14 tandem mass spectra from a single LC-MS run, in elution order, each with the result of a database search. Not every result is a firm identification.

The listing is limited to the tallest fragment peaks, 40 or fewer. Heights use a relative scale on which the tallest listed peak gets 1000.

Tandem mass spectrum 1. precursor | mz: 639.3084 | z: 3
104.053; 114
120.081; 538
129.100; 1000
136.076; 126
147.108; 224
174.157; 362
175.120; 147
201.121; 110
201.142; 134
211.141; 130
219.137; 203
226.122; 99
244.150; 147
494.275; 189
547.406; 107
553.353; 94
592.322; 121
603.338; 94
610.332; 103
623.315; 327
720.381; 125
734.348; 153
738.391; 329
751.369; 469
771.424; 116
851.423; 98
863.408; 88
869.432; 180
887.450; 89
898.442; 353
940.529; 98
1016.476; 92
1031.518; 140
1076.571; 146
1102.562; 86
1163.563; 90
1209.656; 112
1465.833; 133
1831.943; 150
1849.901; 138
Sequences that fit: {"EQRPVQMM(+15.99)FQEATFR via the M+2 peak": "secure, 99%"}
Assignments: 104.053: Imm-M, 120.081: Imm-F, 175.120: y1, 494.275: y4, 592.322: b5-H2O, 610.332: b5, 623.315: y5, 720.381: b6-H2O, 734.348: y6-NH3, 738.391: b6, 751.369: y6, 851.423: b7-H2O, 869.432: b7, 898.442: y7, 1016.476: b8

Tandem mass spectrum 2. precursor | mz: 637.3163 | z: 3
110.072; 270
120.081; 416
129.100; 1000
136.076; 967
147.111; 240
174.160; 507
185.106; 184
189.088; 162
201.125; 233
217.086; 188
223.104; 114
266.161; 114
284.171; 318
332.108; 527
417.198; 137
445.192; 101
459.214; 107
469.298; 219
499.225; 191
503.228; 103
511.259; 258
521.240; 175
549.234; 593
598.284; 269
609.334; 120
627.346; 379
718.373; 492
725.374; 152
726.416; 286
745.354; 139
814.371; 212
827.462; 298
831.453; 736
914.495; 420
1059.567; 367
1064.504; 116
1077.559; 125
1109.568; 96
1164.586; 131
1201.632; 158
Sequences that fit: {"SPENAVFSYSTVETIHK via the M+1 peak": "secure, 99%"}
Assignments: 110.072: Imm-H, 120.081: Imm-F, 136.076: Imm-Y, 147.111: y1, 189.088: internal ST, 201.125: internal TV, 266.161: y2-H2O, 284.171: y2, 417.198: internal STVE, 598.284: b6, 609.334: y5-H2O, 627.346: y5, 726.416: y6, 745.354: b7, 814.371: b8-H2O, 827.462: y7, 914.495: y8, 1077.559: y9, 1164.586: y10

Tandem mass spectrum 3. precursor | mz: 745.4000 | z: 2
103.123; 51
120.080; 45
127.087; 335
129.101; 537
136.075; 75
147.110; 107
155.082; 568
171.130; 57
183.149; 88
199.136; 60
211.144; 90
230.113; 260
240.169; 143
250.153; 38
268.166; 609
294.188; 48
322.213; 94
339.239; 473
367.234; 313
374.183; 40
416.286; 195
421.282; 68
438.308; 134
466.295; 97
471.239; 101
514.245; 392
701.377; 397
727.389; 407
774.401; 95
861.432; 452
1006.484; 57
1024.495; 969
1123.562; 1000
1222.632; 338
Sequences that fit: {"GPLVVYSQDN(+0.98)GLVK": "probable, 95%"}
Assignments: 127.087: a2, 129.101: y1-H2O, 136.075: Imm-Y, 147.110: y1, 155.082: b2, 183.149: internal PL-CO, 211.144: internal PL, 240.169: a3, 250.153: b3-H2O, 268.166: b3, 339.239: a4, 367.234: b4, 416.286: y4, 774.401: y7, 861.432: y8, 1006.484: y9-H2O, 1024.495: y9, 1123.562: y10, 1222.632: y11

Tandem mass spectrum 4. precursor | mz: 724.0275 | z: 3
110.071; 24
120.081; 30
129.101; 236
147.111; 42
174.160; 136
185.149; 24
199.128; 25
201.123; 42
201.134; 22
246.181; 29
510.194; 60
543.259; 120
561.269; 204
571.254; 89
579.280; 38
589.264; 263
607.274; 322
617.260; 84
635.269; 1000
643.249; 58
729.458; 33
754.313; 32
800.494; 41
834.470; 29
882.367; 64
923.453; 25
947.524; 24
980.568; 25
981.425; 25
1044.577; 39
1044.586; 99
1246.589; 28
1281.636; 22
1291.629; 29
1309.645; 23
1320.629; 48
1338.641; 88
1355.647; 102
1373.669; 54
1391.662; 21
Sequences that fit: {"ADAHDPFQVGSPM(+15.99)AGVVVEVK via the M+1 peak": "probable, 90%"}
Assignments: 110.071: Imm-H, 120.081: Imm-F, 129.101: y1-H2O, 147.111: y1, 246.181: y2, 510.194: b5, 729.458: y7, 754.313: b7, 800.494: y8, 882.367: b8, 947.524: y9, 981.425: b9, 1044.577: y10

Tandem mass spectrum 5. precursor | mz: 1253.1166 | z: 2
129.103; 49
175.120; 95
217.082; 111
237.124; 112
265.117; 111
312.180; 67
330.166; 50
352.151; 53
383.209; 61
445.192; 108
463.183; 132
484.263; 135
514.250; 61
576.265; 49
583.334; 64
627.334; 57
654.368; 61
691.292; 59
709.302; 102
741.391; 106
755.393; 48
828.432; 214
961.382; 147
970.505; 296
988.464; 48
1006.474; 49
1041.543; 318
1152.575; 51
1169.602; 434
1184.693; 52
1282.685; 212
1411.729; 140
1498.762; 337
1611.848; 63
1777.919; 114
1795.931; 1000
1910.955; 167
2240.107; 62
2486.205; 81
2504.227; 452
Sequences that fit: {"TYSELDPSLSEIQAAASSAVTAHR via the M+1 peak": "secure, 99%"}
Assignments: 175.120: y1, 217.082: internal SE, 237.124: a2, 265.117: b2, 312.180: y2, 330.166: internal SEL, 352.151: b3, 445.192: internal SELD, 463.183: b4-H2O, 484.263: y4, 514.250: internal PSLSE, 576.265: b5-H2O, 583.334: y5, 627.334: internal PSLSEI, 654.368: y6, 691.292: b6-H2O, 709.302: b6, 828.432: y8, 970.505: y10, 988.464: b9-H2O, 1006.474: b9, 1041.543: y11, 1152.575: y12-NH3, 1169.602: y12, 1282.685: y13, 1411.729: y14, 1498.762: y15, 1611.848: y16, 1777.919: y18-H2O, 1795.931: y18, 1910.955: y19, 2240.107: y22, 2504.227: prec

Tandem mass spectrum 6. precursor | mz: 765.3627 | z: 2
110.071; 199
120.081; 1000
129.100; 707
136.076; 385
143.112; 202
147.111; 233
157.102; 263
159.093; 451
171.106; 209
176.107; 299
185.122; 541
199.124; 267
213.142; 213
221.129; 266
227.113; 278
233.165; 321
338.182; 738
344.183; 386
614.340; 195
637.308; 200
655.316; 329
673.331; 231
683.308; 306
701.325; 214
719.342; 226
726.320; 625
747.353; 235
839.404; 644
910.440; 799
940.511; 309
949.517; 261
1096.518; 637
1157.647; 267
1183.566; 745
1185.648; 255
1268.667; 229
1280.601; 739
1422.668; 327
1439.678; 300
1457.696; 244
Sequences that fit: {"FTPSWALSWDYR via the M+1 peak": "secure, 99%"}
Assignments: 120.081: Imm-F, 136.076: Imm-Y, 159.093: Imm-W, 221.129: a2, 338.182: y2, 726.320: y5, 839.404: y6, 910.440: y7, 1096.518: y8, 1280.601: y10

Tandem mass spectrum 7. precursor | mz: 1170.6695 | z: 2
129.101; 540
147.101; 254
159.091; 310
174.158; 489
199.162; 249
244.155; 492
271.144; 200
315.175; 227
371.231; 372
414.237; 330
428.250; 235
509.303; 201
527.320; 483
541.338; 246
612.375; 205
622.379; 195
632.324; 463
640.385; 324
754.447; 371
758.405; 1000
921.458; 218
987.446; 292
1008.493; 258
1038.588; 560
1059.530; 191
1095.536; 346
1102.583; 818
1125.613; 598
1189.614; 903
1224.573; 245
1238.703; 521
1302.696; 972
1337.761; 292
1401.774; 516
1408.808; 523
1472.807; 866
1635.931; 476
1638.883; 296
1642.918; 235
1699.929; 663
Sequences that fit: {"IISGLGVGGIAVLSPMLISETSPK via the M+1 peak": "probable, 90%"}
Assignments: 129.101: y1-H2O, 371.231: b4, 414.237: y4-H2O, 541.338: b6, 754.447: b9, 1102.583: y10, 1189.614: y11, 1302.696: y12, 1401.774: y13, 1472.807: y14, 1642.918: y16, 1699.929: y17

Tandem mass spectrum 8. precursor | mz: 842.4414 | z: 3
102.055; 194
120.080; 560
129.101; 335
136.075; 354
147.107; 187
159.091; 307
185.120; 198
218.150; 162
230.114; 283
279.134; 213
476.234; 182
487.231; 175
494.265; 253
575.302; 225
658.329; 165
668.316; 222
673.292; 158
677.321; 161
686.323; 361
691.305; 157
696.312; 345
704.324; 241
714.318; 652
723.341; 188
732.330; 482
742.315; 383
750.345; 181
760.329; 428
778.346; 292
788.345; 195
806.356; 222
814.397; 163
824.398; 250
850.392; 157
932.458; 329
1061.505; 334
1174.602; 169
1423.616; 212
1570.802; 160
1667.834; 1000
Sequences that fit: {"LGIDVSVATPPGIELEDEIVEEAK via the M+2 peak": "probable, 90%"}
Assignments: 102.055: Imm-E, 129.101: y1-H2O, 218.150: y2, 476.234: y4, 575.302: y5, 932.458: y8, 1061.505: y9, 1570.802: y14, 1667.834: y15

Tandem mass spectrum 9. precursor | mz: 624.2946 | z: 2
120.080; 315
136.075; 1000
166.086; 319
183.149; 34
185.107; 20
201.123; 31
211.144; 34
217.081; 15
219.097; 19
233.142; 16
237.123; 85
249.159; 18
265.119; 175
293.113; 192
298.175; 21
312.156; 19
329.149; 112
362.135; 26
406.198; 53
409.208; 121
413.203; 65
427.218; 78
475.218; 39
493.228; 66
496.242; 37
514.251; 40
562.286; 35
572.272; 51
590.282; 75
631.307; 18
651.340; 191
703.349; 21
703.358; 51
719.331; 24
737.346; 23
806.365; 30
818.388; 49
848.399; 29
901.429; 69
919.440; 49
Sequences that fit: {"YELSPLDTYF": "secure, 99%"}
Assignments: 120.080: Imm-F, 136.075: Imm-Y, 166.086: y1, 183.149: internal PL-CO, 201.123: internal LS, 211.144: internal PL, 217.081: internal DT, 265.119: a2, 293.113: b2, 298.175: internal LSP, 329.149: y2, 406.198: b3, 413.203: internal SPLD, 427.218: internal ELSP, 475.218: b4-H2O, 493.228: b4, 562.286: a5, 572.272: b5-H2O, 590.282: b5, 737.346: y6-H2O, 818.388: b7, 901.429: b8-H2O, 919.440: b8

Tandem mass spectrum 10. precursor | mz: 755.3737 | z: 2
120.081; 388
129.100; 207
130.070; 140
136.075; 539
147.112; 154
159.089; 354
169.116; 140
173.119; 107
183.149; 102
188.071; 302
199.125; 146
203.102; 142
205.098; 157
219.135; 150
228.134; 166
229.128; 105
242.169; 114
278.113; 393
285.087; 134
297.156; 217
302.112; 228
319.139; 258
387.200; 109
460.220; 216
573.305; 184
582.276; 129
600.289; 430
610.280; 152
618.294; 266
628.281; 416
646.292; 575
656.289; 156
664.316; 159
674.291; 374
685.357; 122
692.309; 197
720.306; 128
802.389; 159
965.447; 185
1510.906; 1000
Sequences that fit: {"YNVEPAQYLINW": "probable, 85%"}
Assignments: 136.075: Imm-Y, 159.089: Imm-W, 205.098: y1, 278.113: b2, 297.156: internal PAQ, 302.112: y2-NH3, 319.139: y2, 460.220: internal PAQY, 573.305: internal PAQYL, 802.389: b7, 965.447: b8

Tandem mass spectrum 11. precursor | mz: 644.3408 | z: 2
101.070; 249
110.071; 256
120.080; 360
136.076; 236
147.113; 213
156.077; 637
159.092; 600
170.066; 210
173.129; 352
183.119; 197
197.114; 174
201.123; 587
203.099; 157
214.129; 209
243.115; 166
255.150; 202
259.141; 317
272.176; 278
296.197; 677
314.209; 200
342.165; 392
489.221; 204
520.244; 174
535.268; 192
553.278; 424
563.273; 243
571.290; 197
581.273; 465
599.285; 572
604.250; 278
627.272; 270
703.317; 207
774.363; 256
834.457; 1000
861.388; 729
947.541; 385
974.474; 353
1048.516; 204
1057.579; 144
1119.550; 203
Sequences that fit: {"ISLLSAVDFWH": "secure, 99%"}
Assignments: 110.071: Imm-H, 120.080: Imm-F, 156.077: y1, 159.092: Imm-W, 173.129: a2, 201.123: b2, 296.197: b3-H2O, 314.209: b3, 489.221: y3, 535.268: y9-H2O 2+, 604.250: y4, 703.317: y5, 774.363: y6, 861.388: y7, 974.474: y8

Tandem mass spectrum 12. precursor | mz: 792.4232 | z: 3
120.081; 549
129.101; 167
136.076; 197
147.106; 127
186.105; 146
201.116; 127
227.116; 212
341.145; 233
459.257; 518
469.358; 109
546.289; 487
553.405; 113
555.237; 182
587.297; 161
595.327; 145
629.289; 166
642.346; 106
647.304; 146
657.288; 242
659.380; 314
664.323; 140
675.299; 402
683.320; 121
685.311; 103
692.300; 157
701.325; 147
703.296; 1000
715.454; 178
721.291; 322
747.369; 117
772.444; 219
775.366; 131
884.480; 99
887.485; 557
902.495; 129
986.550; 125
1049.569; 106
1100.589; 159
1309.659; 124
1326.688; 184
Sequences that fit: no reliable match

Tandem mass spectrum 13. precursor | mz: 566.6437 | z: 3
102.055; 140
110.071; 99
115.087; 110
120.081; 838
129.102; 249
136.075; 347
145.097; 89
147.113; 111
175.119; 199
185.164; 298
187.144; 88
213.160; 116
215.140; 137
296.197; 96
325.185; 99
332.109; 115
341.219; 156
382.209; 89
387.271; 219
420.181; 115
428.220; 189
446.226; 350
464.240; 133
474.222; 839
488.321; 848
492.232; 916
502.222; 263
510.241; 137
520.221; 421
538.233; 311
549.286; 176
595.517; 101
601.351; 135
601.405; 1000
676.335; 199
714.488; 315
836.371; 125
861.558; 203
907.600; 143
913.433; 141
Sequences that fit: {"VLSDEYEFIITVLR via the M+1 peak": "secure, 99%"}
Assignments: 102.055: Imm-E, 120.081: Imm-F, 136.075: Imm-Y, 175.119: y1, 185.164: a2, 187.144: internal IT-CO, 213.160: b2, 215.140: internal IT, 332.109: internal SDE, 387.271: y3, 488.321: y4, 601.405: y5, 714.488: y6, 836.371: b7, 861.558: y7

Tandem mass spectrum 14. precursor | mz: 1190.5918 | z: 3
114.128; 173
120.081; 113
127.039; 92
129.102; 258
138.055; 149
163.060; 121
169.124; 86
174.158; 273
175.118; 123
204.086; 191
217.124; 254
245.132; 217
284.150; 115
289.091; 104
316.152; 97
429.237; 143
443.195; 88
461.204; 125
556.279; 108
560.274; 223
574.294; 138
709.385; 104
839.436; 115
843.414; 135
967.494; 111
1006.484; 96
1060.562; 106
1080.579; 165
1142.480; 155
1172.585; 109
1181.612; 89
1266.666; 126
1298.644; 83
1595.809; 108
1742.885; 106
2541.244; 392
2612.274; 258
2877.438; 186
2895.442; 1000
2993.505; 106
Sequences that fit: {"IMISEVPSVAPEYVYFFNNTSVLQDEVLAHR via the M+2 peak": "favoured, 70%", "IMISEVPSVAPEYVYFFNNTSVIQDEVLAHR via the M+2 peak": "outside chance, 20%"}
The sequence fits with Ile and with Leu.
Assignments (top candidate): 120.081: Imm-F, 175.118: y1, 245.132: b2, 316.152: internal SEV, 429.237: internal ISEV, 461.204: internal MISE, 556.279: b5-H2O, 574.294: b5, 839.436: y7, 967.494: y8, 1080.579: y9, 1266.666: y11, 1595.809: y14, 1742.885: y15, 2541.244: y21, 2612.274: y22, 2877.438: y25-H2O, 2895.442: y25

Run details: Protein cleavage by trypsin.